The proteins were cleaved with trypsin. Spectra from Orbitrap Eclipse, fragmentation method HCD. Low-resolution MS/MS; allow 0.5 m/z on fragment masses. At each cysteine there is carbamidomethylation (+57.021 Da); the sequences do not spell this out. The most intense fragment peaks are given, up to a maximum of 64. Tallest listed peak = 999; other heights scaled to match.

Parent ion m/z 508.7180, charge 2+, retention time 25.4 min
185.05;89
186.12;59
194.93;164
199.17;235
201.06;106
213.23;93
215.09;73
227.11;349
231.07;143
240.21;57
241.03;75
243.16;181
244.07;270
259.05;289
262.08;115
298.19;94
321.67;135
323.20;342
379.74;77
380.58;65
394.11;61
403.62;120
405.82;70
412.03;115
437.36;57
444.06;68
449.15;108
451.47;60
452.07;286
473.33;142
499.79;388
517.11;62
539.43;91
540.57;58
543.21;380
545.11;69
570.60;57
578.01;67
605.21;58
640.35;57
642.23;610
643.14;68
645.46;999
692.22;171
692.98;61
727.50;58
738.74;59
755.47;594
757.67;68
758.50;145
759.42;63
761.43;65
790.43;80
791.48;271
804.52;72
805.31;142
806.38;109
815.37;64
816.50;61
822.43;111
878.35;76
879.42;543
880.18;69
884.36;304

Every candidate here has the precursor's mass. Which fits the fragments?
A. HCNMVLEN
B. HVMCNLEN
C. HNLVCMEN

The answer is A.

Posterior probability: 99%
Matched peaks: {"244.07": "y2-H2O", "262.08": "y2", "298.19": "b2", "321.67": "b5²⁺", "394.11": "b3-H2O", "412.03": "b3", "499.79": "precursor-H2O²⁺", "543.21": "b4", "605.21": "y5", "642.23": "b5", "643.14": "b5 M+1", "879.42": "y7", "884.36": "b7"}